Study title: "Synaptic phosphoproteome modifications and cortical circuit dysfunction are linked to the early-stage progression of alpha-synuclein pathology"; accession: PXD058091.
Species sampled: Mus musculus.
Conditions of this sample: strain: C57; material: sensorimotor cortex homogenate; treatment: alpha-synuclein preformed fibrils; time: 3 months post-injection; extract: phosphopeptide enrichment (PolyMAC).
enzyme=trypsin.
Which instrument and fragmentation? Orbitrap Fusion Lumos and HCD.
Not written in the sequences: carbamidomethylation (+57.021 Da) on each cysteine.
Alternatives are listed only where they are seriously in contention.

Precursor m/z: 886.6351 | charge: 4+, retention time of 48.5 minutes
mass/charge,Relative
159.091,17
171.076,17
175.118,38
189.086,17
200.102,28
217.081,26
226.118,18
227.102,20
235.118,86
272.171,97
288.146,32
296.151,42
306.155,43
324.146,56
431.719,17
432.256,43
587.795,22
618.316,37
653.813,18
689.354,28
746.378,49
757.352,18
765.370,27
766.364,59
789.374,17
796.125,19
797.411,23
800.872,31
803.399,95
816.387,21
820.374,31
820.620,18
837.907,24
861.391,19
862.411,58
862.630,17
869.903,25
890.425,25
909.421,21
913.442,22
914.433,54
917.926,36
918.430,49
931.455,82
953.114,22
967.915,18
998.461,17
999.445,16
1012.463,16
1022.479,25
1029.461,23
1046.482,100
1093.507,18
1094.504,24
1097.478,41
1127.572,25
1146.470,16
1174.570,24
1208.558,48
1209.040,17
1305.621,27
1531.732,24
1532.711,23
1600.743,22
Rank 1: APHWTS(ph)ASLTEAAAHPHS(ph)PEMKDQGGAGEGLSR - 0.45 or APHWTSAS(ph)LTEAAAHPHS(ph)PEMKDQGGAGEGLSR - 0.30 or APHWT(ph)SASLTEAAAHPHS(ph)PEMKDQGGAGEGLSR - 0.10 or APHWTSASLT(ph)EAAAHPHS(ph)PEMKDQGGAGEGLSR - 0.05
The peaks do not settle the modification site.
From protein: Microtubule-associated protein 2 (Map2, P20357)
Taxon: Mus musculus
Precursor neutral mass: 3542.511 Da
Annotation, assuming the first:
175.118,y1 +R
432.256,y4 +GLS
618.316,y6 +GE
689.354,y7 +A
746.378,y8 +G
803.399,y9 +G
931.455,y10 +Q
1046.482,y11 +D
1174.570,y12 +K
587.795,y12(2+)
1305.621,y13 +M
1531.732,y15 +PE
766.364,y15(2+)
306.155,b3 +APH
913.442,y10-H2O
914.433,y10-NH3
1029.461,y11-NH3
1600.743,y16-H3PO4
800.872,y16-H3PO4(2+)
917.926,y18-H3PO4(2+)
1097.478,y21-H2O(2+)
288.146,b3-H2O
820.374,b8-H3PO4
757.352,b15-H3PO4(2+)
227.102,int(PE)
235.118,int(PH)
296.151,int(HW-CO)
324.146,int(HW)
159.091,imm(W)
918.430,y18-H3PO4(2+) 13C